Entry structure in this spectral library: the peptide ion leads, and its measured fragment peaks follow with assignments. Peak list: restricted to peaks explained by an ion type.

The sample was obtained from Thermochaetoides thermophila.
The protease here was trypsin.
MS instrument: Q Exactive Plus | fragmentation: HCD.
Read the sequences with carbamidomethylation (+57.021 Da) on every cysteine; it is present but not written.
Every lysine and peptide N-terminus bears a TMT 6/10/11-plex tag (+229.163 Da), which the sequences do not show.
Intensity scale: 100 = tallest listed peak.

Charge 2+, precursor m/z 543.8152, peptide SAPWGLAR
112.087 5 imm(R-NH3)
158.092 11 y1-NH3
171.112 2 internal-GL
175.118 62 y1
229.129 23 y2-NH3
230.169 33 whole tag
246.155 5 y2
256.143 2 internal-PW-CO
284.138 3 internal-PW
289.206 6 a1
317.201 25 b1
341.159 4 internal-PWG
342.212 5 y3-NH3
359.240 3 y3
360.243 16 a2
370.228 3 b2-H2O
388.238 40 b2
399.234 5 y4-NH3
416.260 5 y4
454.244 4 internal-PWGL
485.292 3 b3
525.280 4 internal-PWGLA
534.811 17 p-H2O^2
602.340 4 y5
643.374 9 a4
671.370 19 b4
682.365 9 y6-NH3
699.392 49 y6
728.391 100 b5
753.406 3 y7-NH3
770.430 24 y7
813.480 18 a6
841.475 49 b6
884.520 4 a7
912.513 26 b7
Chance of being right: 0.99

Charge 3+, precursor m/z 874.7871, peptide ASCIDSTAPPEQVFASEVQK
230.170 42 whole tag
324.154 11 internal-PPE
355.160 6 internal-PEQ
376.275 50 y1
452.213 32 internal-PPEQ
504.333 30 y2
548.268 9 b3
551.281 17 internal-PPEQV
603.401 24 y3
698.350 6 internal-PPEQVF
732.438 24 y4
776.380 22 b5
794.432 46 y12^2
819.472 50 y5
863.409 11 b6
890.513 26 y6
936.465 7 a7
946.447 13 b7-H2O
964.459 34 b7
1007.500 12 a8
1017.487 21 b8-H2O
1035.496 100 b8
1037.588 31 y7
1136.650 9 y8
1264.717 5 y9
Chance of being right: 0.98